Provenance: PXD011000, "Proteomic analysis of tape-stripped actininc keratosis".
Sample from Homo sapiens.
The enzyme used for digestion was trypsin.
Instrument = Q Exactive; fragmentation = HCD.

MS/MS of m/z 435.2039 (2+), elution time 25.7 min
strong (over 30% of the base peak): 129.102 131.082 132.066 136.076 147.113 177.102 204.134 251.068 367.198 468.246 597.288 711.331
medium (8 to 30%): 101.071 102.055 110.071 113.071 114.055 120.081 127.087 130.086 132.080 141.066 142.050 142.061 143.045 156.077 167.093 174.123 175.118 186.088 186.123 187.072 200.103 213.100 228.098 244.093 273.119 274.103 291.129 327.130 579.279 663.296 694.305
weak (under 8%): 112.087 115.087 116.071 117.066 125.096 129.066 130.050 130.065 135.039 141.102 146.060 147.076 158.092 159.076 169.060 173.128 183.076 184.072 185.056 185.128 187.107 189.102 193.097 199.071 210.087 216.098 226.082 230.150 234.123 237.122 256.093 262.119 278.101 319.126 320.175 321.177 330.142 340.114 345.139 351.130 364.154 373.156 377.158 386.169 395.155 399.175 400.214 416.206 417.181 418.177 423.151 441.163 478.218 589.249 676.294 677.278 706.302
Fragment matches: 147.113 [y1 +K]; 204.134 [y2 +G]; 367.198 [y3 +Y]; 468.246 [y4 +T]; 597.288 [y5 +E]; 711.331 [y6 +N]; 159.076 [b1 +[Carbamidomethyl]-T]; 273.119 [b2 +N]; 129.102 [y1-H2O]; 130.086 [y1-NH3]; 186.123 [y2-H2O]; 187.107 [y2-NH3]; 579.279 [y5-H2O]; 694.305 [y6-NH3]; 256.093 [b2-NH3]; 131.082 [a1]; 327.130 [int NET-H2O]; 345.139 [int NET]; 102.055 [immonium E]; 136.076 [immonium Y]
Peptide: [Carbamidomethyl]-TNETYGK [fairly confident]
Mods: carbamidomethylation on the N-terminus
Molecular formula: C36H56N10O15
Calculated mass: 868.3927 Da
Intensity explained: 46%
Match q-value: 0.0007
Source protein: Cystatin-A (CSTA, P01040)
Order taken from the database: none